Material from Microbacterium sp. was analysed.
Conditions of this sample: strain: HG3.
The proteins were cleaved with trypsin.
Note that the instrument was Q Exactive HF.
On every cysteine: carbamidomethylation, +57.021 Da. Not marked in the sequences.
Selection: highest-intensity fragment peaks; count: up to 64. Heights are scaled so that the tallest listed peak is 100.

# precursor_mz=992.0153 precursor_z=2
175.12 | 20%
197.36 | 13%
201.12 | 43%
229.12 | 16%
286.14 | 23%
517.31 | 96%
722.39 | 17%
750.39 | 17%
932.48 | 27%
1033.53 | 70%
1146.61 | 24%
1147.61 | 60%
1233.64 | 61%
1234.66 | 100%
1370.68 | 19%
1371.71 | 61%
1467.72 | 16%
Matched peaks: y5 (517.31), y11 (1033.53), y13 (1233.64), a2 (201.12), y10 (932.48), y12 (1146.61), b3 (286.14), y1 (175.12), y14 (1370.68), b2 (229.12)
Rank 1: DLGLDVHSITATGADGAITR
Assignment confidence: fairly high, 90%
Precursor error: +4.6 ppm
Matched intensity: 58%
Cleavages seen: 9 of 19
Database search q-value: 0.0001
Neutral mass: 1982.016 Da
Order not fixed by the main ion series: D1-L2, L4-V6, A11-D15, G16-T19